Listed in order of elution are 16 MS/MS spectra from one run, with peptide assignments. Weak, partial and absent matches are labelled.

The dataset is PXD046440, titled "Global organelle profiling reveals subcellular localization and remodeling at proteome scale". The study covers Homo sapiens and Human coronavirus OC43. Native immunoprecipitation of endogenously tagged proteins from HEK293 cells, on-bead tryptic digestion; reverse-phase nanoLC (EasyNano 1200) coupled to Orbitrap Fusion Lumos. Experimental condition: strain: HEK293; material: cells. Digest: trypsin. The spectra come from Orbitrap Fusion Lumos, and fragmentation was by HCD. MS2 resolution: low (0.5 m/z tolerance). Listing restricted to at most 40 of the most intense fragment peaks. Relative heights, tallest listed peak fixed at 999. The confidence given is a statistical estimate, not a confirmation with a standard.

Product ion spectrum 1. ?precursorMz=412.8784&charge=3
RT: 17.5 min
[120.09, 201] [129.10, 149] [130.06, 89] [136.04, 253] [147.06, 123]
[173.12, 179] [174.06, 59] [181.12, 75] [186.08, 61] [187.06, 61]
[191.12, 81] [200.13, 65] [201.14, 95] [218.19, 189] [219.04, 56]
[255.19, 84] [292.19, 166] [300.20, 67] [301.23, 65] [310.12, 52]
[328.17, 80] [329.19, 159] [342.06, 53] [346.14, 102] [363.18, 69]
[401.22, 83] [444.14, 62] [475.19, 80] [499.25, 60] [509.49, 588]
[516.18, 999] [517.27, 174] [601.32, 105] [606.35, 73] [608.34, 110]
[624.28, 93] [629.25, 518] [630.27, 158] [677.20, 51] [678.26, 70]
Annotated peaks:
147.06	y1 +K
218.19	y2 +A
346.14	y3 +Q
608.34	y5 +VY
401.22	b3 +DRE
516.18	b4 +D
629.25	b5 +L
129.10	y1-H2O
200.13	y2-H2O
328.17	y3-H2O
329.19	y3-NH3
499.25	b4-NH3
201.14	y2-NH3 or b3++
255.19	y4++ or b2-NH3
136.04	imm(Y)
517.27	b4 M+1
630.27	b5 M+1
Possible sequences:
  DREDLVYQAK (confidence 0.99)
Matched intensity: 58%; Bond coverage: 6 of 9; Termini: one end was not made by the enzyme

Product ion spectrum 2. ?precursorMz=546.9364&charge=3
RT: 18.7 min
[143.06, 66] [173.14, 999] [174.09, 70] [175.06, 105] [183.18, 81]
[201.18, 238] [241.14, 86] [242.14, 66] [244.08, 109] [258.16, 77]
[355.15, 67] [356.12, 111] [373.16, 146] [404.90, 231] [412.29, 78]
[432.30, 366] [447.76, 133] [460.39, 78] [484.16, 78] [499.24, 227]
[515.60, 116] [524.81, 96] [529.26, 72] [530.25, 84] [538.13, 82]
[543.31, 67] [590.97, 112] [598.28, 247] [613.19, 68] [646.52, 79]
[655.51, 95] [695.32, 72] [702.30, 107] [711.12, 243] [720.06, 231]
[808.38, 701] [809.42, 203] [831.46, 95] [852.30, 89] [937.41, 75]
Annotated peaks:
412.29	y3 +HQK
499.24	y4 +S
598.28	y5 +V
808.38	y7 +PI
404.90	y7++
937.41	y8 +E
590.97	y10++ +DQ
655.51	y11++ +E
720.06	y12++ +E
201.18	b2 +SL
702.30	b6
831.46	b7 +E
258.16	y2-NH3
460.39	y8-H2O++
646.52	y11-H2O++
183.18	b2-H2O
173.14	a2
356.12	y9+++ or y6++
809.42	y7 M+1
Possible sequences:
  SLEEDQEPIVSHQK (confidence 0.99)
Matched intensity: 64%; Bond coverage: 8 of 13

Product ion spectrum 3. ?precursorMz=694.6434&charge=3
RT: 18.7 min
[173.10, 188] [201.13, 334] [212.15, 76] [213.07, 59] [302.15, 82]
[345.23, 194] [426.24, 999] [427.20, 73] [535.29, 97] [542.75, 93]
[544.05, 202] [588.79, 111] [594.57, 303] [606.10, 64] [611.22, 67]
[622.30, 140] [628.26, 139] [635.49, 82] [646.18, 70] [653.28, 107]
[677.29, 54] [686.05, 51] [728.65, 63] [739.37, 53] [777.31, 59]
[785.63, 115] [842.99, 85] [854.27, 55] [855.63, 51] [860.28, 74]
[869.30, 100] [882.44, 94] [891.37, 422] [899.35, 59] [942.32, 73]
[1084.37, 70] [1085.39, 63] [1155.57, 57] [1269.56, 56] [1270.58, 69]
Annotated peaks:
345.23	y3 +PTK
611.22	y5 +HE
739.37	y6 +Q
854.27	y7 +D
1084.37	y9 +TE
542.75	y9++
1155.57	y10 +A
1269.56	y11 +N
635.49	y11++
728.65	y12++ +W
785.63	y13++ +N
891.37	y15++ +PN
594.57	y15+++
628.26	y16+++ +T
201.13	b2 +AE
302.15	b3 +T
869.30	b15++
860.28	b15-H2O++
899.35	a8
173.10	a2 or y3++
622.30	y16-H2O+++ or y16-NH3+++
Possible sequences:
  AETPNNWNATEDQHEPTK (confidence 0.99)
Matched intensity: 53%; Bond coverage: 11 of 17

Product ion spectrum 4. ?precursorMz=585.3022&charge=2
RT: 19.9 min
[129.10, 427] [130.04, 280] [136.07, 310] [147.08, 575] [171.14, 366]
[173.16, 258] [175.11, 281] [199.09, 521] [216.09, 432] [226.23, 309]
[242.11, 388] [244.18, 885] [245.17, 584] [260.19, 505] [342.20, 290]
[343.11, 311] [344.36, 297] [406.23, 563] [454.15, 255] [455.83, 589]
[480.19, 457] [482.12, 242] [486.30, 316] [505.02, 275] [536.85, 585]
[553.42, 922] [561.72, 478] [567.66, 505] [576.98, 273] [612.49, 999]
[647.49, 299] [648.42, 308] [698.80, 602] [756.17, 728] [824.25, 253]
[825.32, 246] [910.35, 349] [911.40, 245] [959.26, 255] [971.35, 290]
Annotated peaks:
147.08	y1 +K
260.19	y2 +I
824.25	y7
971.35	y8 +M(+15.99)
486.30	y8++
536.85	y9++ +T
199.09	b2 +PT
910.35	b8
455.83	b8++
129.10	y1-H2O
242.11	y2-H2O
171.14	a2
342.20	y3-NH3 or b6++
911.40	b8 M+1
Possible sequences:
  PTM(+15.99)EAHQVIK (confidence 0.99)
Matched intensity: 33%; Bond coverage: 5 of 9; Termini: one end was not made by the enzyme

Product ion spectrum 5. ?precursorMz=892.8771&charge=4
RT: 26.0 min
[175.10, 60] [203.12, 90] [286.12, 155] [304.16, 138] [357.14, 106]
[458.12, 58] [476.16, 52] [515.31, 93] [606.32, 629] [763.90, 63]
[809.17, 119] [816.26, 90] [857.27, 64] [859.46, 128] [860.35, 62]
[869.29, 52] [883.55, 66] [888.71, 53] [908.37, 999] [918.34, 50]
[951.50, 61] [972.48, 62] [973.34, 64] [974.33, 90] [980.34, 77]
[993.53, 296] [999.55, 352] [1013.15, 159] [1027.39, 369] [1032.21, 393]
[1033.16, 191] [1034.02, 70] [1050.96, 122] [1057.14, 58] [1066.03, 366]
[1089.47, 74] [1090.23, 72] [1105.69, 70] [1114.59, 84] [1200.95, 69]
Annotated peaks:
515.31	y4
606.32	y10++
816.26	y14++
972.48	y17++ +EPS
1032.21	y29+++
1089.47	y31+++ +AT
203.12	b2 +SD
304.16	b3 +T
476.16	b5 +AT
1200.95	y22-H3PO4++
999.55	y29-H3PO4+++
286.12	b3-H2O
357.14	b4-H2O
458.12	b5-H2O
859.46	b10-H2O or y15++
1013.15	y28+++ or b30-H2O+++
1114.59	y20-H3PO4++ or a13
888.71	p-H2O++++
Possible sequences:
  SDTATGGESAGHATSS(+79.97)QEPSGC(+57.02)SDQRPAEDLNIR (confidence 0.35)
  SDTATGGESAGHATS(+79.97)SQEPSGC(+57.02)SDQRPAEDLNIR (confidence 0.35)
  SDTATGGES(+79.97)AGHATSSQEPSGC(+57.02)SDQRPAEDLNIR (confidence 0.10)
  SDTATGGESAGHAT(+79.97)SSQEPSGC(+57.02)SDQRPAEDLNIR (confidence 0.05)
These differ only in where the modification sits.

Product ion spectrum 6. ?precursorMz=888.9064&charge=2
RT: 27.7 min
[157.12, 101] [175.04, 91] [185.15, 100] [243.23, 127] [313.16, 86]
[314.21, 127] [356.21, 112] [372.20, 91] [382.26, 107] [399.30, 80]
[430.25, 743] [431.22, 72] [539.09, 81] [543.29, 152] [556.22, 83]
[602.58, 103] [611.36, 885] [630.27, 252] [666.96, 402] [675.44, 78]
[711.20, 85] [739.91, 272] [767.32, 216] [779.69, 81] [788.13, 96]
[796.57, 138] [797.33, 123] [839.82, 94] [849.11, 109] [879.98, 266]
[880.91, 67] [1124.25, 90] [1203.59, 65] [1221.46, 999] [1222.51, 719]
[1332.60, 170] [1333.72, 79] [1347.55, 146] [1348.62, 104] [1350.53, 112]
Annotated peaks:
175.04	y1 +R
430.25	y4 +PSA
543.29	y5 +L
630.27	y6 +S
1221.46	y10
611.36	y10++
1350.53	y11 +E
711.20	y12++ +A
739.91	y13++ +G
185.15	b2 +AL
356.21	b4 +NG
556.22	b6 +AE
1347.55	b12
1203.59	y10-H2O
1332.60	y11-H2O
666.96	y11-H2O++
539.09	b6-NH3
399.30	a5
157.12	a2 or y1-H2O
767.32	b8 or y7
879.98	p-H2O++
431.22	y4 M+1
1222.51	y10 M+1
1333.72	y11-H2O M+1
1348.62	b12 M+1
Possible sequences:
  ALNGAEPNY(+79.97)HSLPSAR (confidence 0.99)
Matched intensity: 81%; Bond coverage: 9 of 15

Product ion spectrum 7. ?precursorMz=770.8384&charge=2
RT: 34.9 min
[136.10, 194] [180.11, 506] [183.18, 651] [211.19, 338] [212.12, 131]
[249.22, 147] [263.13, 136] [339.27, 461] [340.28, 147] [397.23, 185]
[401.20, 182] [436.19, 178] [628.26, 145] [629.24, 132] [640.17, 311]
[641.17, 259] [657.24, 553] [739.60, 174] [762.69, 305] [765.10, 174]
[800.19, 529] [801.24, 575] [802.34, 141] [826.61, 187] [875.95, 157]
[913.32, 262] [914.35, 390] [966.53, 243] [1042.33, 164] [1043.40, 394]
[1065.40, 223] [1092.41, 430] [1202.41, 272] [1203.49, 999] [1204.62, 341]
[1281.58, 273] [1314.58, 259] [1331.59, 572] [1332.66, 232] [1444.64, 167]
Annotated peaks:
436.19	y3 +TC(+57.02)R
640.17	y5 +GF
800.19	y6 +C(+57.02)
913.32	y7 +I
1042.33	y8 +E
1202.41	y9 +C(+57.02)
211.19	b2 +PL
339.27	b3 +Q
628.26	b5 +C(+57.02)E
183.18	a2
762.69	p-NH3++
Possible sequences:
  PLQC(+57.02)EIC(+57.02)GFTC(+57.02)R (confidence 0.99)
Matched intensity: 30%; Bond coverage: 7 of 11

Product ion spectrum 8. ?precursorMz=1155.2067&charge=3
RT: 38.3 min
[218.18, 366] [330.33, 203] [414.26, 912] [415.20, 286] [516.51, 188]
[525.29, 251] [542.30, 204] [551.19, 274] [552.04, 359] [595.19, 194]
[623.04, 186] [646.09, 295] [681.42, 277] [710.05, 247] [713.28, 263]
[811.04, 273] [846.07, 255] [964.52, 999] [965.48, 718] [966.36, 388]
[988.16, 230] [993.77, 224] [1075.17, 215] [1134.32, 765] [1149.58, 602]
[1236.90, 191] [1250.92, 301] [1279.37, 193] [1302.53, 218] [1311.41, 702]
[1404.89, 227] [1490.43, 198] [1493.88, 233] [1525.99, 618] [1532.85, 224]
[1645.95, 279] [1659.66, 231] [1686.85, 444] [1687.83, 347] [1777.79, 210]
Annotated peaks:
218.18	y2 +AK
414.26	y4 +PV
542.30	y5 +Q
964.52	y9
623.04	b6
710.05	b7 +S
646.09	b12++
681.42	b13++ +A
1490.43	b14 +E
846.07	b16++ +EA
1404.89	b26++
525.29	y5-NH3
595.19	a6
551.19	y10++ or b10-H2O++
415.20	y4 M+1
965.48	y9 M+1
Possible sequences:
  LEGADHSC(+57.02)TM(+15.99)GDAEEAQIDDEAHPVLLQPVAK picked at isotope +1 (confidence 0.85)
Matched intensity: 43%; Bond coverage: 11 of 31

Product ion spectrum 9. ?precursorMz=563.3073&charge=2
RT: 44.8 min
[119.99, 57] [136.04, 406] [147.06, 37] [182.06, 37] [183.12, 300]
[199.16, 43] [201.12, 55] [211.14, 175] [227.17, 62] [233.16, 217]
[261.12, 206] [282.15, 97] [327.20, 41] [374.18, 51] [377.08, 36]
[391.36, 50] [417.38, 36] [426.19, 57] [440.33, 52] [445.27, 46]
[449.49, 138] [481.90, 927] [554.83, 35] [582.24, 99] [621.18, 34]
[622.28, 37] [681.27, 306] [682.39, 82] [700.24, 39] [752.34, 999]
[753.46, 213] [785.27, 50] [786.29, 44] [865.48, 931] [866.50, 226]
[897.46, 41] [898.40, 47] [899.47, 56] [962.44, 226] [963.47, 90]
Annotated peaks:
182.06	y1 +Y
426.19	y3 +PF
582.24	y4 +R
681.27	y5 +V
752.34	y6 +A
865.48	y7 +L
962.44	y8 +P
481.90	y8++
261.12	b2 +YP
374.18	b3 +L
445.27	b4 +A
700.24	b6 +VR
233.16	a2
119.99	imm(F)
753.46	y6 M+1
866.50	y7 M+1
963.47	y8 M+1
Possible sequences:
  YPLAVRPFY (confidence 0.99)
Matched intensity: 71%; Bond coverage: 7 of 8; Termini: one end was not made by the enzyme

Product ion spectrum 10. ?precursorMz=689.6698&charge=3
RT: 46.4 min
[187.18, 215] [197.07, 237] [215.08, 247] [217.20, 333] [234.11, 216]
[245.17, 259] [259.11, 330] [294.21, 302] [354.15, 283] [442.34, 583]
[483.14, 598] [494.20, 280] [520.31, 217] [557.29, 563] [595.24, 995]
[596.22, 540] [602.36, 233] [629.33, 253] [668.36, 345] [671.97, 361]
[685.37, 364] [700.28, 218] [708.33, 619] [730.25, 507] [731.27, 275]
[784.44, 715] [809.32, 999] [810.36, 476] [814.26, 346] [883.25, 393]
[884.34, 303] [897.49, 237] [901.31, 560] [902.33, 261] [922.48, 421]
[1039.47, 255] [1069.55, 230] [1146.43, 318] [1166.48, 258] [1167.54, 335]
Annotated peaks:
494.20	y4
595.24	y5 +T
708.33	y6 +I
809.32	y7 +T
922.48	y8 +L
1069.55	y9 +F
1166.48	y10 +P
294.21	b2 +(+57.02)-VH
700.28	b5 +YEN
814.26	b6 +N
901.31	b7 +S
259.11	y2-NH3
810.36	y7 M+1
902.33	b7 M+1
Possible sequences:
  (+57.02)-VHYENNSPFLTITSMTR (confidence 0.60)
  VH(+57.02)YENNSPFLTITSMTR (confidence 0.10)
These differ only in where the modification sits.

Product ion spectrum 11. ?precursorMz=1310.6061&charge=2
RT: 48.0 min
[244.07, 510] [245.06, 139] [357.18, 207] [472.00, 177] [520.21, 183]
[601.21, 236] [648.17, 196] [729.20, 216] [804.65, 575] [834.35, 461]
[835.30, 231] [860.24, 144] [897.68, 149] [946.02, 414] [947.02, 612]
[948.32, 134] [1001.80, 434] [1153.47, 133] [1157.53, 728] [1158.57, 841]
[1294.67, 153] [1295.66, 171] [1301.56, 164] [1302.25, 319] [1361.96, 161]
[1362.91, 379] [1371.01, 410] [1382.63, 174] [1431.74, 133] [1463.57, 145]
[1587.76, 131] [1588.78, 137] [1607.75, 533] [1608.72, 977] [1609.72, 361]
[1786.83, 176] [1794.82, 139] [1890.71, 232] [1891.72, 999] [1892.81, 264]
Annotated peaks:
520.21	y4
648.17	y5 +Q
834.35	y6 +W
1157.53	y9 +PII
1294.67	y10 +H
1607.75	y13 +PES
804.65	y13++
897.68	y14++ +W
1890.71	y15 +P
946.02	y15++
244.07	b2 +DQ
357.18	b3 +I
472.00	b4 +D
601.21	b5 +E
729.20	b6 +Q
1158.57	b19++
835.30	y6 M+1
Possible sequences:
  DQIDEQPWPESHPIIWQSEER picked at isotope +1 (confidence 0.75)
  DQIDEQPWPESHPIIWQ(+0.98)SEER (confidence 0.20)
The extra dalton could be deamidation or an isotope peak.

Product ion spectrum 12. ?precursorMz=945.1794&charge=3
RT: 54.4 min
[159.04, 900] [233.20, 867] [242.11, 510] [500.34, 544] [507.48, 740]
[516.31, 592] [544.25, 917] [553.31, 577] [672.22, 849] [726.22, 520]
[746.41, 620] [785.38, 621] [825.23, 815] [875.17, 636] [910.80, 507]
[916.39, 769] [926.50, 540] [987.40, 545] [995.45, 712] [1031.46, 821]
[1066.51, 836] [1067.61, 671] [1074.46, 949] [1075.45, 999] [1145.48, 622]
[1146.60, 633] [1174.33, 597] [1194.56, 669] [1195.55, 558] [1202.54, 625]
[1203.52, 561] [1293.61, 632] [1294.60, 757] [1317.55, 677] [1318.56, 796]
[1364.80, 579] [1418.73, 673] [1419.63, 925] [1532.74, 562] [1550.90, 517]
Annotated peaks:
995.45	y9
1066.51	y10 +A
1194.56	y11 +Q
1293.61	y12 +V
1364.80	y13 +A
1550.90	y15 +N(+0.98)A
242.11	y2-H2O
910.80	y18++ or b19-H2O++
1174.33	y23++ or b24++
1067.61	y10 M+1
1195.55	y11 M+1
Possible sequences:
  QTASVTLQAIAAQN(+0.98)AAVQAVNAHSNILK (confidence 0.15)
  Q(+0.98)TASVTLQAIAAQNAAVQAVNAHSNILK (confidence 0.15)
  QTASVTLQAIAAQNAAVQAVNAHSNILK picked at isotope +1 (confidence 0.05)

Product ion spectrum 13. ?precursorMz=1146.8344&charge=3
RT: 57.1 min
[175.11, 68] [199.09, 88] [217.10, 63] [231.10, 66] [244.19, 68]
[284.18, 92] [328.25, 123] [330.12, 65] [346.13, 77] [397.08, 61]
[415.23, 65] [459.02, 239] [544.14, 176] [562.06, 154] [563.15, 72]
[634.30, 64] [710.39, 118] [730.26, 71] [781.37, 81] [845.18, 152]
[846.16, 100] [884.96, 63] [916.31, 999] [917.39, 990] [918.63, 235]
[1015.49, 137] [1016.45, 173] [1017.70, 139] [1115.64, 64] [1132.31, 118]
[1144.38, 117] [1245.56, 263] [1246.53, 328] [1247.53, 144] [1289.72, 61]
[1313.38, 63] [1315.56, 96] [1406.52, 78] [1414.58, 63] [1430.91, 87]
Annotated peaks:
175.11	y1 +R
634.30	y5
916.31	y8 +PAN
459.02	y8++
1015.49	y9 +V
1144.38	y10 +E
1245.56	y11 +T
781.37	y14++ +DSI
346.13	b3 +ESE
562.06	b5 +SE
330.12	b6++ +P
845.18	b8 +AD
544.14	b5-H2O
563.15	b5 M+1
846.16	b8 M+1
Possible sequences:
  ESESEPADPGDVEEEEM(+15.99)DSITEVPANC(+57.02)SVLR picked at isotope +2 (confidence 0.85)
Matched intensity: 44%; Bond coverage: 11 of 30

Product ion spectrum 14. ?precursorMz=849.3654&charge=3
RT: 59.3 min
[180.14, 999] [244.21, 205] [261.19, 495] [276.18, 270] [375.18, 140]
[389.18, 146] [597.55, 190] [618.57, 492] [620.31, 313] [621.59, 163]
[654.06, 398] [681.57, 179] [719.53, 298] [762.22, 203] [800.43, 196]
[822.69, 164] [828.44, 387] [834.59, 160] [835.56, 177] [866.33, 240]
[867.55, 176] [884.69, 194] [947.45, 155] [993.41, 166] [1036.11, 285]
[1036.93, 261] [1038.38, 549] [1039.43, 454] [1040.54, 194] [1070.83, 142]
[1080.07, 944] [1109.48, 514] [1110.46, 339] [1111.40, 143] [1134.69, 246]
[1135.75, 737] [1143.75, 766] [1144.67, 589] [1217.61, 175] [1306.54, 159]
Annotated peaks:
276.18	y2 +EK
375.18	y3 +V
620.31	y5 +NM
866.33	y7 +FV
1038.38	y9 +GD
1109.48	y10 +A
884.69	y16++
1036.11	y19++ +SSE
1143.75	y21++ +QS
261.19	b2 +IM(+15.99)
389.18	b3 +Q
618.57	b11++
1306.54	b12 +A
654.06	b12++
1135.75	b21++
1134.69	y21-H2O++
762.22	b7-NH3
719.53	b13++ or y6
1039.43	y9 M+1
1110.46	y10 M+1
Possible sequences:
  IM(+15.99)QSSSEVGYDAMAGDFVNMVEK + a sodium ion in place of a proton (+21.982 Da) (site open) (confidence 0.90)

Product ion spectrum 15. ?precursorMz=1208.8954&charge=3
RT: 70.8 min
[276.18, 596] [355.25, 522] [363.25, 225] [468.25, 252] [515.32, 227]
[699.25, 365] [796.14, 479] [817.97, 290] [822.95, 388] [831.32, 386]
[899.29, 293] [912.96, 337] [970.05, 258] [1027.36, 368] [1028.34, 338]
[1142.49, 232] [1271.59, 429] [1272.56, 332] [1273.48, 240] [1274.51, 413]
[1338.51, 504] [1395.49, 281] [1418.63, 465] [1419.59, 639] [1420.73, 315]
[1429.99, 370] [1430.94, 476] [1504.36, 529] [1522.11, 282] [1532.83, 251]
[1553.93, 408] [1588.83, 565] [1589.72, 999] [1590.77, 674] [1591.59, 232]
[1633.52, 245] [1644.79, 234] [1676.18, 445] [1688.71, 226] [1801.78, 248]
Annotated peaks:
355.25	y3 +HAK
468.25	y4 +I
699.25	y6 +C(+57.02)A
1027.36	y9 +TNL
1142.49	y10 +D
1271.59	y11 +E
1418.63	y12 +F
1588.83	y14 +GL
1429.99	y25++
276.18	b2 +FQ
363.25	b3 +S
831.32	b15++
912.96	b16++ +Y
1644.79	b15-NH3
1272.56	y11 M+1
Possible sequences:
  FQSSAVM(+15.99)ALQEAC(+57.02)EAYLVGLFEDTNLC(+57.02)AIHAK, carrying a sodium ion in place of a proton (+21.982 Da) at an undetermined site (confidence 0.40)

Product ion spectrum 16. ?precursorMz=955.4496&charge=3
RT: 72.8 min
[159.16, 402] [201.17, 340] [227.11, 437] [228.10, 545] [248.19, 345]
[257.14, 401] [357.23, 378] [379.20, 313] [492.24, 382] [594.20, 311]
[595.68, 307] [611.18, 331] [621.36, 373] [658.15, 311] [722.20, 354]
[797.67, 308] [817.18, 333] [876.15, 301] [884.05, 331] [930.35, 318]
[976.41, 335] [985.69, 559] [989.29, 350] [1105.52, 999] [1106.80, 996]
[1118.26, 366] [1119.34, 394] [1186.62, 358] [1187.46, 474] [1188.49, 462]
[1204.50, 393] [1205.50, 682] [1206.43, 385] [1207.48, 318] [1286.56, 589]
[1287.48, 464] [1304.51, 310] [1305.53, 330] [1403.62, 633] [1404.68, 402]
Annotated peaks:
248.19	y2 +TK
379.20	y3 +M
492.24	y4 +L
621.36	y5 +E
976.41	y8 +QNL
1105.52	y9 +E
1204.50	y10 +V
876.15	b7
989.29	b8 +L
1118.26	b9 +E
1205.50	b10 +S
1304.51	b11 +V
1403.62	b12 +V
1186.62	b20++
1206.43	b10 M+1
1404.68	b12 M+1
Possible sequences:
  EESDYHDLESVVQQVEQNLELMTK picked at isotope +1 (confidence 0.99)
Matched intensity: 41%; Bond coverage: 13 of 23